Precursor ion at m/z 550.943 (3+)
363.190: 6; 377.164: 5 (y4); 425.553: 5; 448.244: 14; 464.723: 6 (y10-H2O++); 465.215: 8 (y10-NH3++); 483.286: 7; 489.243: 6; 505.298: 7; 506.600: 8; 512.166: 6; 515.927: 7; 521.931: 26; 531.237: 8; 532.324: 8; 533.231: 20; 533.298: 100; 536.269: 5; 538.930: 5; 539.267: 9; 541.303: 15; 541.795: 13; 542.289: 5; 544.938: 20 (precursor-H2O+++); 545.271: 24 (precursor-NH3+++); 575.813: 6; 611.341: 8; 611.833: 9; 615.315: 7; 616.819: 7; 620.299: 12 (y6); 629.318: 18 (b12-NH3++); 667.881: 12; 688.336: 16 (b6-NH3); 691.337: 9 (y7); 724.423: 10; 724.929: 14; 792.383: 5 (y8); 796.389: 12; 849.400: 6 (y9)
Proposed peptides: {"RRMFGGPGTASRPSSS": "90%"}
Modifications: none | Chemical formula: C67H111N25O22S | Theoretical neutral mass: 1649.8056 Da | Bond coverage: 5 of 15 | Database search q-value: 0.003 | Protein: Vimentin (VIM, P08670) | Position in protein: 12-27 | Precursor neutral mass: 1649.807 Da

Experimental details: The biological material was derived from Homo sapiens. Experimental condition: material: peripheral blood mononuclear cells; clinical group: acute myeloid leukemia; extract: HLA-bound peptides (immunoprecipitation). Protease treatment was omitted before the peptides were measured. The fragmentation method was CID.